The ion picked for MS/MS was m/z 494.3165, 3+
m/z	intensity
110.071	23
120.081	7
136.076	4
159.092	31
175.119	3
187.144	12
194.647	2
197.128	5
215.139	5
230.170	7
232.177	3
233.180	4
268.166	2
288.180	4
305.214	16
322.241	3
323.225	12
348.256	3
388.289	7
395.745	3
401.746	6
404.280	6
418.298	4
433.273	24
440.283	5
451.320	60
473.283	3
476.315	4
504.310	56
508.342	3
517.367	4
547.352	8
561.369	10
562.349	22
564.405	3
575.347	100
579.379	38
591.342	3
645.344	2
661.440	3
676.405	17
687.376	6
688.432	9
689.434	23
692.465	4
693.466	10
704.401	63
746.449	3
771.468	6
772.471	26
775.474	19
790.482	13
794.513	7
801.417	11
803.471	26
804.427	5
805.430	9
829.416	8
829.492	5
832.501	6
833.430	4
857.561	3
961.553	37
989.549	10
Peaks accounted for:
* 305.214 = cleaved tag
* 433.273 = b1
* 451.320 = y1
* 476.315 = a2
* 504.310 = b2
* 547.352 = a3
* 561.369 = y2-H2O
* 562.349 = y2-NH3
* 575.347 = b3
* 579.379 = y2
* 688.432 = b4
* 692.465 = y3
* 771.468 = b5-H2O
What it could be: {"(tmtpro)-QAAITLQK(tmtpro)": "firm, 99%"}
PTMs: a TMTpro tag on the N-terminus and a TMTpro tag on K8; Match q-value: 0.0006; Source protein: SID1 transmembrane family member 1 (Sidt1, Q6Q3F5); Protein positions: 243-250; Species: Rattus norvegicus; Observed mass: 1479.928 Da; Residues whose order the peaks leave open: none

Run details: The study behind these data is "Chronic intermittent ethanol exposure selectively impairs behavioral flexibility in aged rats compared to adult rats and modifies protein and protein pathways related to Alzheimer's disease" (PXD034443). organism=Rattus norvegicus. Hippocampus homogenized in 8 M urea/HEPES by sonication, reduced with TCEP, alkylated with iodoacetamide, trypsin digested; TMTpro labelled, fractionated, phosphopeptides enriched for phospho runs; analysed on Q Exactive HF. The sample: material: hippocampus; time: aged (70 weeks old at start); tmt mix: ethanol gavage and water gavage rats; fraction: 12. The proteins were cleaved with trypsin. Recorded on Q Exactive HF.